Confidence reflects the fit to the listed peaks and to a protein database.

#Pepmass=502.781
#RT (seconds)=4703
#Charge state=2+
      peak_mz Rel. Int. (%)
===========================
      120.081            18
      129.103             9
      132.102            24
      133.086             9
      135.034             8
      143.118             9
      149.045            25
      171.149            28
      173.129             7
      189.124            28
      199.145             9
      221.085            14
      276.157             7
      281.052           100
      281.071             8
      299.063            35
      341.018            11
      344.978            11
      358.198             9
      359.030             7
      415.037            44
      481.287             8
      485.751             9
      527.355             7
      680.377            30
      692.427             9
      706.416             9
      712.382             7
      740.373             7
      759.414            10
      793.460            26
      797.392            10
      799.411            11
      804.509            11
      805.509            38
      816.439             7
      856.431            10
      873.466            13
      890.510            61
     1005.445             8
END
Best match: NPLRFTSGL - 0.99
Modifications: none; Molecular formula: C45H73N13O13; Share of listed intensity explained: 35%; Bond coverage: 7 of 8; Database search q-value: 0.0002; Source protein: Integrator complex subunit 4 (INTS4, Q96HW7); Residues: 833-841; Order not fixed by the main ion series: F5-T6
Marked peaks:
120.08 → immonium F
132.10 → y1+
189.12 → y2+
276.16 → y3+
481.29 → b4+
680.38 → y6+
712.38 → b6-NH3+
793.46 → y7+
799.41 → b7-NH3+
816.44 → b7+
856.43 → b8-NH3+
873.47 → b8+
890.51 → y8+

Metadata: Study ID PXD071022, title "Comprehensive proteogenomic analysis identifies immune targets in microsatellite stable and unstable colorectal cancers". Organism of origin: Homo sapiens. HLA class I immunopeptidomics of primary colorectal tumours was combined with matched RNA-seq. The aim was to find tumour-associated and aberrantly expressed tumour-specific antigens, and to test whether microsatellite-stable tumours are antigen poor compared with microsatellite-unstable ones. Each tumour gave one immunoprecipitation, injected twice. The sample: material: primary tumor tissue (colon); clinical group: gastrointestinal stromal tumor; extract: HLA class I peptides (W6/32 immunoprecipitation). The samples were not digested with a protease. The measurements were made on Orbitrap Ascend.